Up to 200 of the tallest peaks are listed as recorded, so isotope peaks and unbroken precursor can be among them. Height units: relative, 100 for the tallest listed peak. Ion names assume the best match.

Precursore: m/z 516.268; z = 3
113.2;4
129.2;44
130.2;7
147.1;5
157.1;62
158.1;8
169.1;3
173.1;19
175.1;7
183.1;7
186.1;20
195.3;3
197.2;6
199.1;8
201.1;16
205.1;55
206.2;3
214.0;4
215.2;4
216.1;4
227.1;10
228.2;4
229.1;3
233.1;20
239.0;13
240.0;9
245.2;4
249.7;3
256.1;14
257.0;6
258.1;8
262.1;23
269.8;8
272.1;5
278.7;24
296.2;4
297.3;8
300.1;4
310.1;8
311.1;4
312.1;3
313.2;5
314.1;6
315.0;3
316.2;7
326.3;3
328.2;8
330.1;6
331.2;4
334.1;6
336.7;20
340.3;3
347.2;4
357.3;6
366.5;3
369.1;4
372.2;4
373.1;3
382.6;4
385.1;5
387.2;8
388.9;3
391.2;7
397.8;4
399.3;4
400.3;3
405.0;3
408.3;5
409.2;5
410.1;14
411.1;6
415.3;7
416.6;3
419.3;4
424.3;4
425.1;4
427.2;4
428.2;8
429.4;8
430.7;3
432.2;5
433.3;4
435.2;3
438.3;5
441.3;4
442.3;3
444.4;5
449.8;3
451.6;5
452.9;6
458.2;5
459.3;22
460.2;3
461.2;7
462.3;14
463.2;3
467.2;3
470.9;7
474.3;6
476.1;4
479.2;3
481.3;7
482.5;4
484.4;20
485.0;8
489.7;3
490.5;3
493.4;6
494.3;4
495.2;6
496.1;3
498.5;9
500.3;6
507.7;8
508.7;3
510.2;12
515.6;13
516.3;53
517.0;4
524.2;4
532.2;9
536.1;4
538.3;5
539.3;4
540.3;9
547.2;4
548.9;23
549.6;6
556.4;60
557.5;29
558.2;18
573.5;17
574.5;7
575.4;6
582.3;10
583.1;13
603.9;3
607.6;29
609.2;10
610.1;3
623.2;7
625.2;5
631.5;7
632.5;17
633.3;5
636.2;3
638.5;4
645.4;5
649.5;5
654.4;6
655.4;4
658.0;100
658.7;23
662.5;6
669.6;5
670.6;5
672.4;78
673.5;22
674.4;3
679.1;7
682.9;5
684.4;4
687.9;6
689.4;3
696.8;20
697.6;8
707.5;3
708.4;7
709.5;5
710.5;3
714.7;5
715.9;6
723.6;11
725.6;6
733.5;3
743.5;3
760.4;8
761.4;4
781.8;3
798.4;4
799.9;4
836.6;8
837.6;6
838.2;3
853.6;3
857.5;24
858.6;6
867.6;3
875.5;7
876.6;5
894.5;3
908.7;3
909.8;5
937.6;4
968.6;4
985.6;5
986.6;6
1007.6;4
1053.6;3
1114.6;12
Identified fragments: {"262.1": "y2 +SR", "462.3": "y4 +AE", "672.4": "y6 +PL", "857.5": "y8 +GK", "985.6": "y9 +Q", "1114.6": "y10 +E", "607.6": "y11^2 +V", "658.0": "y12^2 +T", "723.6": "y13^2 +M", "233.1": "b2 +TM", "875.5": "b8", "157.1": "y1-H2O", "205.1": "a2", "429.4": "y8^2 or b8-H2O^2", "463.2": "y4 13C", "673.5": "y6 13C", "858.6": "y8 13C", "876.6": "b8 13C"}
Candidates, best first:
#1 TMTVEQGKPLAESR [secure]
PTMs: none
Elemental formula: C64H111N19O23S
Calculated monoisotopic mass: 1545.7821 Da
Bond coverage: 9 of 13
Order taken from the database: G7-K8, P9-L10, A11-E12, S13-R14

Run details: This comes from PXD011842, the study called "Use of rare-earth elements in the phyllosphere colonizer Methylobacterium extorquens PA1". The analysed material came from Methylorubrum extorquens PA1. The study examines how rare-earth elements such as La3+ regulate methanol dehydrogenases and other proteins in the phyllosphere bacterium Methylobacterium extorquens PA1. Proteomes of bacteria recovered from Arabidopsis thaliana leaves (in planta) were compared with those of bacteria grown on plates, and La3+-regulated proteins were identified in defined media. Conditions of this sample: strain: PA1; material: bacterial cells. Proteins were proteolysed with trypsin. The fragmentation method was HCD, and the measurements were made on Orbitrap Fusion. The fragment scans are low resolution (about ±0.5 m/z).